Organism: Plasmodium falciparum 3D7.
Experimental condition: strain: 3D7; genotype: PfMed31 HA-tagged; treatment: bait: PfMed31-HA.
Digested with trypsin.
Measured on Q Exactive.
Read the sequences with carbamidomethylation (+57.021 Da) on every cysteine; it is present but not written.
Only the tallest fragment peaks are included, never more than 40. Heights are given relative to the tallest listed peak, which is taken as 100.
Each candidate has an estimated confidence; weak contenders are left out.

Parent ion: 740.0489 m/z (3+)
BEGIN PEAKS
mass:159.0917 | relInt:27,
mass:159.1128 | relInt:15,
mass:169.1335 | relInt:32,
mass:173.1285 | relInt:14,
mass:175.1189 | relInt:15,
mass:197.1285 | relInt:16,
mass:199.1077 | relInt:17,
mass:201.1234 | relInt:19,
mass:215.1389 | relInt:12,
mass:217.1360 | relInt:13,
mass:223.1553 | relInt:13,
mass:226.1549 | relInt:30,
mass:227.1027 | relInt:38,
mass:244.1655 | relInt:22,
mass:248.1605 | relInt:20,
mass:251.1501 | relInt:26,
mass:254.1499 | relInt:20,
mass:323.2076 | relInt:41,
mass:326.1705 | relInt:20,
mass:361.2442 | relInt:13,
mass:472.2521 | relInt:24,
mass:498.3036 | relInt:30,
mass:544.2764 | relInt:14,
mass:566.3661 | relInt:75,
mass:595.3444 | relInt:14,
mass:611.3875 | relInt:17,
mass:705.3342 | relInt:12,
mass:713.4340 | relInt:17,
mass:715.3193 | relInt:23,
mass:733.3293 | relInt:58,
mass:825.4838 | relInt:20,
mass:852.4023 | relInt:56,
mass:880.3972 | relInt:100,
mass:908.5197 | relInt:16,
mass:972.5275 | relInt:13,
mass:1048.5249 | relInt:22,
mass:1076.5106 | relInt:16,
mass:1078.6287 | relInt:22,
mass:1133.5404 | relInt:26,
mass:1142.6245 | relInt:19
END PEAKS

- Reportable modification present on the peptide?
  Yep: oxidation on M12.

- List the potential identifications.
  {"VRTDCTFPVGLM[Oxidation]DVIHITK": "99%"}

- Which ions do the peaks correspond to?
  int PV-CO = 169.13; int PV = 197.13; int IT = 215.14; int IH-CO = 223.16; y(2) = 248.16; int IH = 251.15; int PVG = 254.15; y(3) = 361.24; b(4) = 472.25; y(4) = 498.30; y(5) = 611.39; a(6) = 705.33; b(6)-H2O = 715.32; b(6) = 733.33; y(7) = 825.48; b(15)-NH3++ = 852.40; b(7) = 880.40; y(8)-CH4SO = 908.52; y(8) = 972.53; a(9) = 1048.52; b(9) = 1076.51; y(10)-CH4SO = 1078.63; b(10) = 1133.54; y(10) = 1142.62